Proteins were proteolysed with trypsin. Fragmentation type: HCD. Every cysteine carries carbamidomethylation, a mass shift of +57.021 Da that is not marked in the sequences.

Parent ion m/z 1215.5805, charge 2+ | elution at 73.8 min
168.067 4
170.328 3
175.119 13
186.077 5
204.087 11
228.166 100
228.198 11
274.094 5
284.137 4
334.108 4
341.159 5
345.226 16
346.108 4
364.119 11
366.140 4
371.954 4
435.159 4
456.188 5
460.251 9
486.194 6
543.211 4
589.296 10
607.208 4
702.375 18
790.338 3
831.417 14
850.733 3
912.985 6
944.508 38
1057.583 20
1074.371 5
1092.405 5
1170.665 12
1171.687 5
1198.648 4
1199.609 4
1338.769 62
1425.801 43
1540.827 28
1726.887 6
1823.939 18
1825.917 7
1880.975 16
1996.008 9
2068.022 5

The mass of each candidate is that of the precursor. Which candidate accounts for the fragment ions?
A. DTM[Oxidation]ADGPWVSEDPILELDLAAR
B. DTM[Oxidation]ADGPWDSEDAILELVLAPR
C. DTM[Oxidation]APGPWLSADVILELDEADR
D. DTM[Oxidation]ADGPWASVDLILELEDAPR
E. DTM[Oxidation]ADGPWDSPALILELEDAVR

E, i.e. DTM[Oxidation]ADGPWDSPALILELEDAVR.

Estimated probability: 0.99
Assignments:
175.119  y1+
345.226  y3+
460.251  y4+
589.296  y5+
702.375  y6+
831.417  y7+
944.508  y8+
1057.583  y9+
1170.665  y10+
1338.769  y12+
1425.801  y13+
1540.827  y14+
1726.887  y15+
1823.939  y16+
1880.975  y17+
1996.008  y18+
364.119  b3+
435.159  b4+
607.208  b6+
1092.405  b10+
346.108  b3-H2O+
1074.371  b10-H2O+
334.108  M[Oxidation]AD internal
341.159  GPW internal
456.188  DGPW internal